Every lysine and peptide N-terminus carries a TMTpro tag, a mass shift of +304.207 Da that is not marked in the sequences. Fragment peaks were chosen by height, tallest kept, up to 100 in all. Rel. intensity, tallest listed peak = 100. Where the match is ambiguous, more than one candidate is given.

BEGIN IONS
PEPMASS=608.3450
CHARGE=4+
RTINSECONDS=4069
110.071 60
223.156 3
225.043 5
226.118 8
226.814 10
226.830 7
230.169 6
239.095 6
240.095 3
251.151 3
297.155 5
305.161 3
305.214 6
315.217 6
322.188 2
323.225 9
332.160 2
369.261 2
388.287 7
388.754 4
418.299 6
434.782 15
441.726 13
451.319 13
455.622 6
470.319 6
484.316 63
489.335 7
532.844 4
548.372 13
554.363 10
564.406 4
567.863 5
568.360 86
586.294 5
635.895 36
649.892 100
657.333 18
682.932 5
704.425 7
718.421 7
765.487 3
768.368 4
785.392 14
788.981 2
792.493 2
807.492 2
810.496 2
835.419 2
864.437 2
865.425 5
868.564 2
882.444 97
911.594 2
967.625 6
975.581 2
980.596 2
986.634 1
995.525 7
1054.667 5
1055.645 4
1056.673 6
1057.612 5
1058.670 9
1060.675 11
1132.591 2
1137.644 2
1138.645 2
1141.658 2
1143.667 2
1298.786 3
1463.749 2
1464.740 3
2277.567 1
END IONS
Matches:
  KMVPAYHLPQAYTFR - very high
Mods: only the fixed ones; Chemical formula: C102[13C]14H178N24[15N]4O26S; Calculated mass: 2429.3539 Da; Backbone bonds with an ion: 12 of 14; Source protein: Long-chain-fatty-acid--CoA ligase (fadD, Q6MM42); Protein positions: 173-187; Organism: Bdellovibrio bacteriovorus; Order not fixed by the main ion series: Y12-T13, F14-R15
Fragment assignments: 322.188 [y2], 586.294 [y4], 657.333 [y5], 785.392 [y6], 882.444 [y7], 441.726 [y7^2+], 995.525 [y8], 1132.591 [y9], 1463.749 [y12], 369.261 [b1^2+], 434.782 [b2^2+], 967.625 [b3], 484.316 [b3^2+], 532.844 [b4^2+], 568.360 [b5^2+], 1298.786 [b6], 649.892 [b6^2+], 718.421 [b7^2+], 305.161 [y2-NH3], 768.368 [y6-NH3], 864.437 [y7-H2O], 865.425 [y7-NH3], 223.156 [internal HL-CO], 226.118 [internal PQ], 251.151 [internal HL], 297.155 [internal PQA], 332.160 [internal PAY], 110.071 [imm(H)], 305.214 [whole tag], 1464.740 [y12 13C]

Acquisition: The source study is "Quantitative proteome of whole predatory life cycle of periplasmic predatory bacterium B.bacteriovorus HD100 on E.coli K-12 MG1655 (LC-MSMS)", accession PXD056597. Taxon: Bdellovibrio bacteriovorus HD100. The protein sample was treated with trypsin for digestion. The instrument used was Orbitrap Fusion Lumos.